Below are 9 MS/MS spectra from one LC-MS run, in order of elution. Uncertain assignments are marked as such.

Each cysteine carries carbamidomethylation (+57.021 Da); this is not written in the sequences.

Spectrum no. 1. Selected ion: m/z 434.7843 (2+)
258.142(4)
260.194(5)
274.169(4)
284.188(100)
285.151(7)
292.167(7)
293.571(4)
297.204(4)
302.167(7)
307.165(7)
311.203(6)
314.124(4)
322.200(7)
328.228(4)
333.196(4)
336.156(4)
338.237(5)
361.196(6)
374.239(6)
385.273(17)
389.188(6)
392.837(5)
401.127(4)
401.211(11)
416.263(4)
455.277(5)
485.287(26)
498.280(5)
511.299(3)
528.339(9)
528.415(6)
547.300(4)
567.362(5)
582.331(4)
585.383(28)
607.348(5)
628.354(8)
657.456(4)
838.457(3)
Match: no reliable match

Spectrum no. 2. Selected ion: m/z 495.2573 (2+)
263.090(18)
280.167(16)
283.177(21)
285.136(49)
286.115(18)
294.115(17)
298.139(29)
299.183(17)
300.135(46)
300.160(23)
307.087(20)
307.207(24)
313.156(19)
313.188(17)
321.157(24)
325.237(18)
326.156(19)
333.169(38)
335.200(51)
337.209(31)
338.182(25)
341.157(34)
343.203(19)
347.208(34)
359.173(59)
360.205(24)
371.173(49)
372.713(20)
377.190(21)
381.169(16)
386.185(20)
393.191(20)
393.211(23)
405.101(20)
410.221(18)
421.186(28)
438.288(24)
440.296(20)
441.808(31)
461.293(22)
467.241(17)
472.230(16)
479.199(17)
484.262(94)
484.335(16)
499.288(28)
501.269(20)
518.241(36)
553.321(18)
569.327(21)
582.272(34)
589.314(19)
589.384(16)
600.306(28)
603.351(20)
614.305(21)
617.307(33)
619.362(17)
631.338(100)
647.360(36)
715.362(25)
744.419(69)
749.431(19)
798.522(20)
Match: NMLFHTAR
Estimated confidence: weak
Fragment annotation:
b5-18^2: 313.156
y3: 347.208
b3: 359.173
y6^2: 372.713
int FHT: 386.185
y4-17: 467.241
y4: 484.262
y5-17: 614.305
y5: 631.338
y6: 744.419

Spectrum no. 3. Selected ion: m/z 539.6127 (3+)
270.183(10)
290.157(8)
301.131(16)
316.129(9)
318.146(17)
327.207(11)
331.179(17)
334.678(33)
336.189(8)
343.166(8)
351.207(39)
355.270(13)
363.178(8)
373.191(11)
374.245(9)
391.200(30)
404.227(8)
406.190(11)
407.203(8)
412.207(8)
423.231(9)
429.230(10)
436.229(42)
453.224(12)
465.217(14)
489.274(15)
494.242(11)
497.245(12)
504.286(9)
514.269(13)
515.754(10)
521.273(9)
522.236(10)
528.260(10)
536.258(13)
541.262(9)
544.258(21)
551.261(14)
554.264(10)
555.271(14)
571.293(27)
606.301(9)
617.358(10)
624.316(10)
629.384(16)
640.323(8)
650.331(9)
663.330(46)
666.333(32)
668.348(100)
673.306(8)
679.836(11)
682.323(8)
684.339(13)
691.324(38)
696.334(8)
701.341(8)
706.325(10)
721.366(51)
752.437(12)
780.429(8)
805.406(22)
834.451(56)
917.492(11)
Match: none found

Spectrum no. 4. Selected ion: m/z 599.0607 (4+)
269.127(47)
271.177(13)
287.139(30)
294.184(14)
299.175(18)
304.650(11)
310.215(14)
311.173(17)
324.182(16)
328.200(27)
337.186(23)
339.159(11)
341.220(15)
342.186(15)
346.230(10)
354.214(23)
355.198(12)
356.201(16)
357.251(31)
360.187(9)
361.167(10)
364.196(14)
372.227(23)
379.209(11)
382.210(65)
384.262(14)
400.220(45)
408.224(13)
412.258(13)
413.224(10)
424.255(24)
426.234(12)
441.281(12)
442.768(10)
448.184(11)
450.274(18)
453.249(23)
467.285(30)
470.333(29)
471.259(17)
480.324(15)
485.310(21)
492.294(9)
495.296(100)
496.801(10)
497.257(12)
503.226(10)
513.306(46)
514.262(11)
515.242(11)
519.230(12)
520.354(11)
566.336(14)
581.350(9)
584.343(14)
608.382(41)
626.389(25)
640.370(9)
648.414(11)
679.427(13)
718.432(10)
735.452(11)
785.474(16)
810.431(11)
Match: unidentified

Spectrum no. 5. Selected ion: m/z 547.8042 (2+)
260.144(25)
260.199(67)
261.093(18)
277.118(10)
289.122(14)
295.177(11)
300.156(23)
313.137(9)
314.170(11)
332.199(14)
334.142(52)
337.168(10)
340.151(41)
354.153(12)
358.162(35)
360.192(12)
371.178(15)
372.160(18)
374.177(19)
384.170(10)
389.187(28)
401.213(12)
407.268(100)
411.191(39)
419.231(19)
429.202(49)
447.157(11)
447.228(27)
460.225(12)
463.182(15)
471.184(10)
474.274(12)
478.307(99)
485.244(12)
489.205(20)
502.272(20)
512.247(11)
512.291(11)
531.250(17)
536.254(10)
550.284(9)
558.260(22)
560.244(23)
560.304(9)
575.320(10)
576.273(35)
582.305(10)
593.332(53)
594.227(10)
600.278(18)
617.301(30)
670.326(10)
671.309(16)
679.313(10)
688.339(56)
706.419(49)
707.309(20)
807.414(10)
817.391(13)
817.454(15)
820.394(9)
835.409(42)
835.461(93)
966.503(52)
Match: none found

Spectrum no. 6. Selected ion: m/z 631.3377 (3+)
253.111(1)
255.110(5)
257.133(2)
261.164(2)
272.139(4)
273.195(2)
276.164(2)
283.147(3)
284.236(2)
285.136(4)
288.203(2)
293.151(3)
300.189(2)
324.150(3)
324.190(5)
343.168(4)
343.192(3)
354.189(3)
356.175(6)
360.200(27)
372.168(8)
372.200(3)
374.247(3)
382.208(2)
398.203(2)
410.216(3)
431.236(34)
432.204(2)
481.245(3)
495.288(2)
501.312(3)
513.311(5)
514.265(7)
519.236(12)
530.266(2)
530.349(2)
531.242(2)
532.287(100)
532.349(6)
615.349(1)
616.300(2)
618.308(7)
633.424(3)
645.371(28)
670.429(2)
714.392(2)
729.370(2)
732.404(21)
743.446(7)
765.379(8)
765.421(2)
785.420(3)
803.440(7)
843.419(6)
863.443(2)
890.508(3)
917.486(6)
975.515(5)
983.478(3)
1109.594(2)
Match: no confident match

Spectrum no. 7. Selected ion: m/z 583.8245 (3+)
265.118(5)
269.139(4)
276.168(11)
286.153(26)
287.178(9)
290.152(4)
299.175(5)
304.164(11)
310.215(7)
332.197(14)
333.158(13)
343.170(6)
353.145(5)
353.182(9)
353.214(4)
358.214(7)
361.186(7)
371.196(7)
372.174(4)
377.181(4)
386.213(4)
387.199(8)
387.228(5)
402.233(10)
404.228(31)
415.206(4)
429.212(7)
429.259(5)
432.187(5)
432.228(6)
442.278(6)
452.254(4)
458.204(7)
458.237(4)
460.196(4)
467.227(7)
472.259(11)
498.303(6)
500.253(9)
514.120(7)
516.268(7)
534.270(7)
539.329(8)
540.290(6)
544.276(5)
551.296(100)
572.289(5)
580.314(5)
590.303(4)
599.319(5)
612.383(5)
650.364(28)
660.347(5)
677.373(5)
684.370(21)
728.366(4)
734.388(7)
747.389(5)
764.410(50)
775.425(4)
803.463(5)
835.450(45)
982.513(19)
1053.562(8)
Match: unassigned

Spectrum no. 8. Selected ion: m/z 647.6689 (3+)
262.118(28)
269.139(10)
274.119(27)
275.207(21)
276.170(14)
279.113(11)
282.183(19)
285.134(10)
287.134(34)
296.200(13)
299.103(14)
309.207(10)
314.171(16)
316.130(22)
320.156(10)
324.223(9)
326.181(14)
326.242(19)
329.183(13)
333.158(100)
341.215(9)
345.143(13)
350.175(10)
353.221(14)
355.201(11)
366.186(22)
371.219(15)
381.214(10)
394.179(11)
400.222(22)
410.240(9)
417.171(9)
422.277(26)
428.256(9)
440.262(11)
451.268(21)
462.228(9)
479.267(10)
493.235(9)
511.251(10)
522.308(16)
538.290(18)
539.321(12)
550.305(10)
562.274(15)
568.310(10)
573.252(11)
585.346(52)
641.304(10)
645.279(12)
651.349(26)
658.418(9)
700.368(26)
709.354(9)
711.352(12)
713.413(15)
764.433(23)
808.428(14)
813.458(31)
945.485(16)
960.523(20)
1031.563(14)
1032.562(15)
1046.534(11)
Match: LTGRSDETVSMIEAYLR
Estimated confidence: moderate
Fragment annotation:
y5^2: 326.181
b4: 428.256
y3: 451.268
y4: 522.308
y5: 651.349
y6: 764.433

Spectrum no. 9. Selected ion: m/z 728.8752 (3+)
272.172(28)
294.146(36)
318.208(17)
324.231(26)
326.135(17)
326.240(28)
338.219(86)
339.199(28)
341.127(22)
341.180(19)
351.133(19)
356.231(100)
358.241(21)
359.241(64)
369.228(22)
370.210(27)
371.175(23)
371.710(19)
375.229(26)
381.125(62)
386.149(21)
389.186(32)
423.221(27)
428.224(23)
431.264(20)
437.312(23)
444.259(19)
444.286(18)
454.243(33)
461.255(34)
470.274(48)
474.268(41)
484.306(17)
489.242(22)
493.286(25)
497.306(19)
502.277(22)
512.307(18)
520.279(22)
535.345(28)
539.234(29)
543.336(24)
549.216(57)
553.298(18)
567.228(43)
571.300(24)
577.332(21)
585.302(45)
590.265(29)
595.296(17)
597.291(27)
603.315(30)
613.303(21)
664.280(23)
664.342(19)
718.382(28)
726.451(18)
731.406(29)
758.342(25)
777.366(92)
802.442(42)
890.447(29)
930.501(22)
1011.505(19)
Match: unknown

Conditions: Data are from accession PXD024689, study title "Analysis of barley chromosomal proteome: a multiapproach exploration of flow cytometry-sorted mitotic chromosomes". The sample derives from Hordeum vulgare. The study characterises the proteome of barley mitotic metaphase chromosomes purified by flow cytometric sorting, testing several nuclease-assisted protein extraction and peptide fractionation protocols. Enrichment of chromosomal proteins was assessed against the original root-tip homogenate and the chromosome-depleted fraction. Sample conditions: strain: Morex. Proteins were digested with trypsin. Instrument used: maXis.